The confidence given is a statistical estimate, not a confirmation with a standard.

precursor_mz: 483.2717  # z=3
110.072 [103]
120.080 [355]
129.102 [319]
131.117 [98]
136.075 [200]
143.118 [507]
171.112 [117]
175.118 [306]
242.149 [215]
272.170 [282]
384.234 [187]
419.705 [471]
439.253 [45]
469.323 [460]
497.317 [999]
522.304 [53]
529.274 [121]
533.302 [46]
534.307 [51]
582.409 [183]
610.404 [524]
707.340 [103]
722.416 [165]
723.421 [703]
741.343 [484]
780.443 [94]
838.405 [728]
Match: RLNILPPDQEPR
How sure: near certain
Other candidates: none in contention
PTMs: none | Molecular formula: C63H106N20O19 | Bonds covered: 7 of 11 | Protein: Cysteine--tRNA ligase (cysS, Q88IU4) | Species: Pseudomonas putida | Measured neutral mass: 1446.793 Da
Interpreted peaks:
497.317: b4
838.405: y7
610.404: b5
741.343: y6
419.705: y7++
469.323: a4
175.118: y1
272.170: y2
384.234: b3
582.409: a5
529.274: y4

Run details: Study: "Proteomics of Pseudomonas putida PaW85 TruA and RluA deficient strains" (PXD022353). The sample originates from Pseudomonas putida KT2440. The sample: strain: PaW85 (KT2440 isogenic); material: whole cells; genotype: rluA deletion; medium: M9 glucose + casamino acids; time: mid-log phase. The protease here was trypsin. Analysis was carried out on LTQ Orbitrap XL.